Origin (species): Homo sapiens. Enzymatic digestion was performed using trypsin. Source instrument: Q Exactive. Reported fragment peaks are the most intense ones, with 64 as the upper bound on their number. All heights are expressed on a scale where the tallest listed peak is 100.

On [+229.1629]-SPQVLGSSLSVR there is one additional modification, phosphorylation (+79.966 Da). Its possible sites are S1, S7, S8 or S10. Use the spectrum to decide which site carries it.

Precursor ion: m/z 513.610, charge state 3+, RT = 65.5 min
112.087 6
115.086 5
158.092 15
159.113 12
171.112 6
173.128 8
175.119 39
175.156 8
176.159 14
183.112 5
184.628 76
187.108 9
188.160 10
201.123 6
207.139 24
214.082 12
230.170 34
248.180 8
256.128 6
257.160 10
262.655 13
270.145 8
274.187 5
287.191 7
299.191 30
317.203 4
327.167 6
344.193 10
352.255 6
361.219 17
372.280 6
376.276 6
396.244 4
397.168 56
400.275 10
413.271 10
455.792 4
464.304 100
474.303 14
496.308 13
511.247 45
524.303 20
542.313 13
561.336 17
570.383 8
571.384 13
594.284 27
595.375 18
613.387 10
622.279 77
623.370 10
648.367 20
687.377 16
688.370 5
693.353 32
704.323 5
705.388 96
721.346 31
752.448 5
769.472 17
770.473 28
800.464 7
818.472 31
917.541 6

So it is S1: [+229.1629]-S[+79.9663]PQVLGSSLSVR. The evidence from b1 at 397.168, b3 at 622.279 and y7 at 705.388 fits S1 and not S7. b1 at 397.168, b3 at 622.279 and y7 at 705.388 can be matched with the modification on S1, but not with it on S8. Localization to S1 is in line with b1 at 397.168, b3 at 622.279 and y7 at 705.388; localization to S10 is not.

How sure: 99%
What each peak is: {"imm. R-NH3": 112.087, "y1-NH3": 158.092, "internal SV-CO": 159.113, "internal LG": 171.112, "internal SL-CO": 173.128, "y1": 175.119, "internal SL-H2O": 183.112, "internal SV": 187.108, "internal SL": 201.123, "intact tag": 230.170, "y2-NH3": 257.160, "y2": 274.187, "y3-NH3": 344.193, "y3": 361.219, "b2-H3PO4": 396.244, "b1": 397.168, "y4": 474.303, "b3-H3PO4": 524.303, "y5": 561.336, "a3": 594.284, "b3": 622.279, "b4-H3PO4": 623.370, "y6": 648.367, "y7-H2O": 687.377, "a4": 693.353, "b4-NH3": 704.323, "y7": 705.388, "b4": 721.346, "y8-H2O": 800.464, "y8": 818.472, "y9": 917.541}